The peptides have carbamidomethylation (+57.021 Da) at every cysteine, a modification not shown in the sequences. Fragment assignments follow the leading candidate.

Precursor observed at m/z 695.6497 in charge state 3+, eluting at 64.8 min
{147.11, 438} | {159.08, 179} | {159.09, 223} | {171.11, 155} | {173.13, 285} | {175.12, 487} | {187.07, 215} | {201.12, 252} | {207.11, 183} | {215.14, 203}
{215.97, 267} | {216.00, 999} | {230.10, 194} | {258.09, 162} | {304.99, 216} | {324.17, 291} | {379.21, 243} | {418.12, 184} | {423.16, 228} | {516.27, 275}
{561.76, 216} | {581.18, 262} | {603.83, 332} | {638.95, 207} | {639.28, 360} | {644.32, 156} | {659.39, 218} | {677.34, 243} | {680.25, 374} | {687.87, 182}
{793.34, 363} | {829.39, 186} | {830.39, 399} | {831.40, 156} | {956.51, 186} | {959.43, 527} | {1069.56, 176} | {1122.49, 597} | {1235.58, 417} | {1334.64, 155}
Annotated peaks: 171.11 is b2; 175.12 is y1; 379.21 is y3; 418.12 is int. PCC; 516.27 is y4; 561.76 is y9 2+; 644.32 is y5; 680.25 is int. PCCYV; 829.39 is y13 2+; 830.39 is y7; 959.43 is y8; 1122.49 is y9; 1235.58 is y10; 1334.64 is y11
Putative IDs:
* GIPCCYVLYEGEQHGFR, 0.99
Formula: C92H133N25O27S2; Calculated mass: 2083.9244 Da; Precursor mass error: +1.4 ppm; Measured neutral mass: 2083.927 Da; Residues whose order the peaks leave open: G1-I2, P3-C4, C5-Y6, G11-E12, G15-F16

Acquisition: The digest was prepared with trypsin. Acquired on Q Exactive HF-X with HCD.